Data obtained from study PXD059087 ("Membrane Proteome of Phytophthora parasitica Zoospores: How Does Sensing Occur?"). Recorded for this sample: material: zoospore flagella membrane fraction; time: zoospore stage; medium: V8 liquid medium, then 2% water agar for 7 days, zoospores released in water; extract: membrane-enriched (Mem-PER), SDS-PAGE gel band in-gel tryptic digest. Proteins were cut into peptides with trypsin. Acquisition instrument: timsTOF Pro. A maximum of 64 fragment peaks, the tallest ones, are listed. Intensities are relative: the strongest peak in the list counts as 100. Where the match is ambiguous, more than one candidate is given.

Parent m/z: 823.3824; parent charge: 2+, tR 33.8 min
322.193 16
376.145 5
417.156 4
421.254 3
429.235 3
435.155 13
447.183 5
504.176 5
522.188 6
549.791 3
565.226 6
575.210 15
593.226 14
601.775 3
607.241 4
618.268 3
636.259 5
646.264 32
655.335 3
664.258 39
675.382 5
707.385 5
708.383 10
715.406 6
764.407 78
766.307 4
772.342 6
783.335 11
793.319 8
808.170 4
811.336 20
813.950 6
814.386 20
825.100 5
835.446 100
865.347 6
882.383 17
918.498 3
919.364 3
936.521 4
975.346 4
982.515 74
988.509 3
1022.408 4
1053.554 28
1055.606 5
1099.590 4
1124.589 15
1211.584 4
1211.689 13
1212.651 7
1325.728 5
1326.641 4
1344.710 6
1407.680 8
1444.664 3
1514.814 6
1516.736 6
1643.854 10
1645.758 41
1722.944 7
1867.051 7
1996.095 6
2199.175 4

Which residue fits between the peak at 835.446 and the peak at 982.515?
For a gap of 147.069, the match is phenylalanine (F), with residue mass 147.068.

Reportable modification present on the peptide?
No, none.

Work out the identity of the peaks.
322.193 = y(2); 421.254 = y(3); 707.385 = y(6); 764.407 = y(7); 835.446 = y(8); 982.515 = y(9); 1053.554 = y(10); 1124.589 = y(11); 1326.641 = y(13); 435.155 = b(4); 522.188 = b(5); 593.226 = b(6); 664.258 = b(7); 811.336 = b(8); 504.176 = b(5)-H2O; 575.210 = b(6)-H2O; 793.319 = b(8)-H2O; 1022.408 = b(11)-H2O; 565.226 = a(6); 783.335 = a(8); 814.386 = parent-H2O(2+); 1645.758 = parent

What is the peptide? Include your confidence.
1. DGFDSAAFAGTNAVFR (confidence 0.99)

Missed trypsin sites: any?
Missed cleavages: none.